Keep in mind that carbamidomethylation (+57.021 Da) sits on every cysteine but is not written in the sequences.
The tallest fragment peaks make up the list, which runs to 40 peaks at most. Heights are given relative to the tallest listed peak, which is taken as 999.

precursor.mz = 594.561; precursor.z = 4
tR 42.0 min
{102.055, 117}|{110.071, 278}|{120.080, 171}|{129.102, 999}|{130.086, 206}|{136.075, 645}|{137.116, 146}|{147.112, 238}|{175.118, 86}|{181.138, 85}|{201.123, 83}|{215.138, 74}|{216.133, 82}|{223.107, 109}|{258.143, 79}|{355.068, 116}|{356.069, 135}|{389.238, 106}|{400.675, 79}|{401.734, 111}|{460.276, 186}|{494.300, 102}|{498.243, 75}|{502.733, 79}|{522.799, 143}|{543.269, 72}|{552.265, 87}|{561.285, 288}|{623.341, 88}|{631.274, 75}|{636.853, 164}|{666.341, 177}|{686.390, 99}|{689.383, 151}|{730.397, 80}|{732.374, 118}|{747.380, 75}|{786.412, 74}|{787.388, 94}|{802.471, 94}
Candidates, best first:
  YSKHDMNKVLDLELKGDIEK [0.99]
Formula: C104H171N27O34S
Calculated monoisotopic mass: 2374.2202 Da
Explained intensity: 73%
Bond coverage: 10 of 19
Source protein: Annexin A1 (ANXA1, P04083)
Observed mass: 2374.215 Da
Residues the ladder does not order: Y1-K3, H4-D5, M6-K8, L10-D11, L12-E13, G16-D17, I18-E19
Fragment assignments: 102.055 E immonium, 110.071 H immonium, 129.102 y1-H2O, 130.086 y1-NH3, 136.075 Y immonium, 147.112 y1, 216.133 internal SK, 223.107 a2, 258.143 y2-H2O, 389.238 y3, 401.734 y7(2+), 498.243 b4-H2O, 502.733 b8(2+), 522.799 y9(2+), 543.269 y5-H2O, 552.265 b9(2+), 561.285 y5, 631.274 b5, 636.853 y11(2+), 666.341 y17(3+), 686.390 y12(2+), 689.383 y6, 787.388 b13(2+), 802.471 y7

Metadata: Organism of origin: Homo sapiens. Conditions of this sample: material: cell lysate; method: SILAC, Q Exactive; silac pair: MCF-10A vs MCF-7. The proteins were cleaved with trypsin. Acquired with HCD fragmentation.